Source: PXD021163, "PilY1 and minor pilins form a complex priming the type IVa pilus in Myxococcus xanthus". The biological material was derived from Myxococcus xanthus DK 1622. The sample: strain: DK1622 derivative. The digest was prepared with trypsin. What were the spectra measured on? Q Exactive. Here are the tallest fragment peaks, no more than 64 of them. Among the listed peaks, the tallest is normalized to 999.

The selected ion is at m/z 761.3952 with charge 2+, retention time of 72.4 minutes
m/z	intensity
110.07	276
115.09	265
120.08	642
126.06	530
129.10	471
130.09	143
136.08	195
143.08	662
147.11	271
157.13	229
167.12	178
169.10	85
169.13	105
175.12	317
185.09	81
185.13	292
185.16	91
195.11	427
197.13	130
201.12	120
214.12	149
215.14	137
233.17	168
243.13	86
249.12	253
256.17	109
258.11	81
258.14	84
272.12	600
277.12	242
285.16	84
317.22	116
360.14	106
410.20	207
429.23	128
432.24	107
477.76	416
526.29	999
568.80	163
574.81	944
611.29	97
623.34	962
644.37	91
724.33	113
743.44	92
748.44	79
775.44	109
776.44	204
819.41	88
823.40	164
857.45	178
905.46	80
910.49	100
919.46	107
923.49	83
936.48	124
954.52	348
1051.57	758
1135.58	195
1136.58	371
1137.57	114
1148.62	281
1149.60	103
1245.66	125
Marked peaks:
* 147.11 = y1
* 857.45 = y7
* 429.23 = y7 2+
* 954.52 = y8
* 477.76 = y8 2+
* 1051.57 = y9
* 526.29 = y9 2+
* 1148.62 = y10
* 574.81 = y10 2+
* 1245.66 = y11
* 623.34 = y11 2+
* 277.12 = b2
* 129.10 = y1-H2O
* 130.09 = y1-NH3
* 258.14 = y2-H2O
* 249.12 = a2
* 167.12 = internal-PP-CO
* 195.11 = internal-PP
* 215.14 = internal-LE-CO
* 243.13 = internal-LE
* 120.08 = immonium F
Best candidate: FEPPPPPLEELEK
Match probability: 0.99
Mods: none | Precursor error: -0.3 ppm | Bonds covered: 6 of 12 | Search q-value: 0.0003 | Protein's organism: Myxococcus xanthus